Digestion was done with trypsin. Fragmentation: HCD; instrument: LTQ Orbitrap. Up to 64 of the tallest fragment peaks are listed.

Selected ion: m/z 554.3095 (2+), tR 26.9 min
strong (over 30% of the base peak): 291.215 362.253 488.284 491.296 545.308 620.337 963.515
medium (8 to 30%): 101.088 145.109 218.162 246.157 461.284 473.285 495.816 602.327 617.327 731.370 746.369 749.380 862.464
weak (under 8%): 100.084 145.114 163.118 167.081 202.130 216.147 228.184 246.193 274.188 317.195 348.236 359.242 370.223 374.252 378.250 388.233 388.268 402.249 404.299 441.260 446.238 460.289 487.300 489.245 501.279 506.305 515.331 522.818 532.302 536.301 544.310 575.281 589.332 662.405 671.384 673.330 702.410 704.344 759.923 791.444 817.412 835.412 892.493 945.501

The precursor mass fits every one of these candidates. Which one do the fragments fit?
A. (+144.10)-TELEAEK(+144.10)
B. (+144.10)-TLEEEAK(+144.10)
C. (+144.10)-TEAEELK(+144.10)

The answer is B, (+144.10)-TLEEEAK(+144.10).

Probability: 0.99
Marked peaks: y2 362.253 | y1 291.215 | y4 620.337 | b3 488.284 | p-H2O++ 545.308 | y3 491.296 | y5 749.380 | y3-H2O 473.285 | cleaved tag 145.109 | b4 617.327 | a1 218.162 | y6 862.464 | b5 746.369 | y4-H2O 602.327 | b1 246.157 | y5-H2O 731.370 | a3 460.289 | b2 359.242 | b6 817.412 | y1-NH3 274.188 | a4 589.332